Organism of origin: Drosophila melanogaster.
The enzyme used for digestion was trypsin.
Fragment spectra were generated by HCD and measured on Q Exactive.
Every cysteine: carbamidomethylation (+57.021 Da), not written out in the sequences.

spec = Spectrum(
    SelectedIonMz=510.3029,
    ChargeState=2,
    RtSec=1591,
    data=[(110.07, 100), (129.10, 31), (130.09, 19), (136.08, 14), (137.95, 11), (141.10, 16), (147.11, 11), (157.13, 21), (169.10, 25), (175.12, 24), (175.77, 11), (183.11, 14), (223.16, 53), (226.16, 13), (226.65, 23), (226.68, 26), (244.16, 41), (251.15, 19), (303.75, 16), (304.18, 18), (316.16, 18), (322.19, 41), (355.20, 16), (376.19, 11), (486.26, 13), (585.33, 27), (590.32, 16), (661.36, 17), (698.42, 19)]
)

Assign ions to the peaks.
* 147.11 = y1 +K
* 244.16 = y2 +P
* 486.26 = y4 +NQ
* 585.33 = y5 +V
* 698.42 = y6 +I
* 322.19 = b3 +AIH
* 129.10 = y1-H2O
* 130.09 = y1-NH3
* 226.16 = y2-H2O
* 355.20 = y3-NH3
* 304.18 = b3-H2O
* 157.13 = a2
* 223.16 = int. IH-CO
* 251.15 = int. IH
* 110.07 = imm. H

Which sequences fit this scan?
AIHIVNQPK
Conf.: near certain, 99%
Other possibilities: none found

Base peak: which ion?
The ion observed at m/z 110.07 is imm. H. It represents the immonium ion of histidine.

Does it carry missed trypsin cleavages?
Missed cleavages: none.

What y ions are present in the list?
y1, y2, y4, y5 and y6.